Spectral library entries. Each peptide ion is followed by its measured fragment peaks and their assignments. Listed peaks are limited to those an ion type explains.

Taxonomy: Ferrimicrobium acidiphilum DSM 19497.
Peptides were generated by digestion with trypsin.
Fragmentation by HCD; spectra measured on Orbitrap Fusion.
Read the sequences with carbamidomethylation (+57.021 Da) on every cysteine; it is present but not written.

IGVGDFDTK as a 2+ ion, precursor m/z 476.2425
120.08	2	Imm-F
129.10	7	y1-H2O
130.09	1	y1-NH3
143.12	6	a2
147.11	4	y1
157.10	3	internal GV
171.11	20	b2
173.06	1	internal GD
230.15	3	y2-H2O
248.16	22	y2
263.10	3	internal DF
272.12	2	internal VGD
329.15	2	internal GVGD
363.19	8	y3
391.19	2	y7++
435.15	4	internal GDFD
492.25	2	y4-H2O
510.26	15	y4
625.28	7	y5
664.30	4	y6-H2O
682.30	53	y6
704.32	2	b7
763.36	2	y7-H2O
781.37	25	y7
820.38	5	y8-H2O
838.39	100	y8
P(correct): 99%

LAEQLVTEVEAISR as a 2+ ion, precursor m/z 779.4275
185.13	11	b2
201.09	3	internal AE
240.10	3	internal EQ-H2O
242.15	3	internal QL
258.11	4	internal EQ
262.15	7	y2
314.17	7	b3
329.15	9	internal AEQ
442.23	12	b4
446.27	7	y4
527.32	4	a5
555.32	14	b5
575.32	11	y5
613.84	4	y11-H2O++
654.38	6	b6
674.38	18	y6
803.43	19	y7
904.48	100	y8
985.52	4	y9-H2O
1003.54	85	y9
1116.63	42	y10
1244.68	14	y11
P(correct): 99%

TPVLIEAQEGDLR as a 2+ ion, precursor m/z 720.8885
169.13	3	internal PV-CO
171.11	8	a2
175.12	3	y1
185.16	2	internal VL-CO
197.13	4	internal PV
199.11	12	b2
213.16	3	internal VL
280.17	4	b3-H2O
288.20	26	y2
298.18	39	b3
310.21	8	internal PVL
383.27	8	a4
393.25	5	b4-H2O
411.26	43	b4
423.30	4	internal PVLI
460.25	8	y4
496.35	6	a5
506.33	6	b5-H2O
515.76	2	y9++
524.34	20	b5
589.29	10	y5
621.84	3	y11++
635.38	2	b6-H2O
653.39	12	b6
670.37	16	y12++
700.33	3	y6-NH3
706.41	2	b7-H2O
711.89	8	parent-H2O++
717.35	18	y6
724.42	6	b7
788.39	41	y7
852.48	3	b8
899.42	4	y8-H2O
917.43	100	y8
981.52	3	b9
1030.52	98	y9
1143.60	65	y10
1153.57	7	b11
1242.67	24	y11
P(correct): 99%